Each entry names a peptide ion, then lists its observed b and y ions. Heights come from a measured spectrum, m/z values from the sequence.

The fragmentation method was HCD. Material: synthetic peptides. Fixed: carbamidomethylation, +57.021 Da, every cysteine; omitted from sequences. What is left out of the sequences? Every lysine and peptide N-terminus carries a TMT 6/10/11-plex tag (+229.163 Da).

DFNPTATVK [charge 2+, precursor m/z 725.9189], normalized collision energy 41
(345.197 100) "b1"
(376.276 63) "y1"
(475.344 26) "y2"
(492.266 47) "b2"
(576.392 37) "y3"
(606.308 83) "b3"
(647.429 26) "y4"
(703.361 11) "b4"
(748.477 14) "y5"
(804.409 20) "b5"
(845.529 64) "y6"
(875.446 21) "b6"
(959.572 10) "y7"
(976.494 17) "b7"
(1075.562 3) "b8"
(1106.641 6) "y8"

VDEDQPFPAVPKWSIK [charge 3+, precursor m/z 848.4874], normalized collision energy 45
(329.239 20) "b1"
(376.276 28) "y1"
(444.266 47) "b2"
(489.360 10) "y2"
(560.368 2) "y5 2+"
(573.308 26) "b3"
(576.392 16) "y3"
(608.895 11) "y6 2+"
(658.429 2) "y7 2+"
(688.335 100) "b4"
(762.471 14) "y4"
(816.394 75) "b5"
(913.446 10) "b6"
(1060.515 11) "b7"
(1119.729 2) "y5"
(1157.568 1) "b8"
(1216.782 11) "y6"
(1228.605 3) "b9"
(1483.940 1) "y9"

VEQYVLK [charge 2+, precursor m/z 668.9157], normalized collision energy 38
(329.239 79) "b1"
(376.276 100) "y1"
(458.281 74) "b2"
(489.360 76) "y2"
(586.340 60) "b3"
(588.428 46) "y3"
(749.403 62) "b4"
(751.492 38) "y4"
(848.472 51) "b5"
(879.550 25) "y5"
(961.556 25) "b6"
(1008.593 36) "y6"